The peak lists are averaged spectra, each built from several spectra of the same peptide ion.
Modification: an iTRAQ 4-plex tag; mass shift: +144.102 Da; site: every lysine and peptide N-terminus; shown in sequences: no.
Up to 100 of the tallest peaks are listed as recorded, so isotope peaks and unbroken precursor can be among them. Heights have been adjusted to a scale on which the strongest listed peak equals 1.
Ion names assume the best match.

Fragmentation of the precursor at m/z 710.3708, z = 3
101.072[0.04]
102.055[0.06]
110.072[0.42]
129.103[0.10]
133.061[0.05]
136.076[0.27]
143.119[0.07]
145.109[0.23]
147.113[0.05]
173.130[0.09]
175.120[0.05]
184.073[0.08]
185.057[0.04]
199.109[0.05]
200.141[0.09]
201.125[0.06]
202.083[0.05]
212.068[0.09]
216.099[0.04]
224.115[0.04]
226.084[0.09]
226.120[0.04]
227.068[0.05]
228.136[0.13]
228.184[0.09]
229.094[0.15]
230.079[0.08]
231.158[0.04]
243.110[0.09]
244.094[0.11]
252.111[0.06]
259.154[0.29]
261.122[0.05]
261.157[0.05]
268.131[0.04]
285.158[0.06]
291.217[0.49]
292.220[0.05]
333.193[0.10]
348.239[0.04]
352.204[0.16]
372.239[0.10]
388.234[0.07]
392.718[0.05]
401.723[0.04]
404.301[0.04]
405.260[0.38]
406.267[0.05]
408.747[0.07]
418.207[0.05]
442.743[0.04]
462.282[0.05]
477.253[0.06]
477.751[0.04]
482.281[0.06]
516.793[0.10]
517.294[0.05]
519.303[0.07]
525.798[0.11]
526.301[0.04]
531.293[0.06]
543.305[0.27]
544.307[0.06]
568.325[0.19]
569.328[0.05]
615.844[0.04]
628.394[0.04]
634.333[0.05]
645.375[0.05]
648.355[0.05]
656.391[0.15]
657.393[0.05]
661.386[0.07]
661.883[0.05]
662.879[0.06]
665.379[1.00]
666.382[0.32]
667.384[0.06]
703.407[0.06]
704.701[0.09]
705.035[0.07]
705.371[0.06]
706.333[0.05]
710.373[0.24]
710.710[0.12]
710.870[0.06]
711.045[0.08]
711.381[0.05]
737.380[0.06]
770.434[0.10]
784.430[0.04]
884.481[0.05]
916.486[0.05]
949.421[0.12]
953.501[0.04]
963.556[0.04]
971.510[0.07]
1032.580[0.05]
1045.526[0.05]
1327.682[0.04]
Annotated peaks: y1+ = 291.217, y2+ = 405.260, y3+ = 568.325, y4+ = 665.379, y4++ = 333.193, y5++ = 401.723, y6+ = 916.486, y7+ = 1045.526, b1+ = 259.154, b2+ = 372.239, b4+ = 543.305, b5+ = 656.391, b6+ = 770.434, b7+ = 884.481, b8+ = 971.510, b11+ = 1327.682, y2-NH3+ = 388.234, y4-NH3+ = 648.355, b8-H2O+ = 953.501, a1+ = 231.158, a5+ = 628.394, precursor-NH3+++ = 704.701, precursor+++ = 710.373, int(SL-CO) = 173.130, int(NS-H2O) = 184.073, int(NI-CO) = 200.141, int(SL) = 201.125, int(NS) = 202.083, int(EN-CO) = 216.099, int(NH-CO) = 224.115, int(EN-H2O) = 226.084, int(NI) = 228.136, int(NN) = 229.094, int(EN) = 244.094, int(NH) = 252.111, int(PY) = 261.122, int(IGN) = 285.158, immonium E = 102.055, immonium H = 110.072, immonium Y = 136.076, tag ion = 145.109, y1+ 13C = 292.220, y2+ 13C = 406.267, b4+ 13C = 544.307, y3+ 13C = 569.328, b5+ 13C = 657.393, y4+ 13C = 666.382, y4+ 13C2 = 667.384, precursor-NH3+++ 13C = 705.035, precursor-NH3+++ 13C2 = 705.371, precursor+++ 13C = 710.710, precursor+++ 13C2 = 711.045, precursor+++ 13C3 = 711.381
Candidates, best first: {"NIGNINNSLENHPYNK": 0.99}
Modifications: only the fixed ones; Molecular formula: C86[13C]6H145N27[15N]2O29; Calculated monoisotopic mass: 2128.0905 Da

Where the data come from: The sample is from Plasmodium falciparum. The fragments were produced by HCD.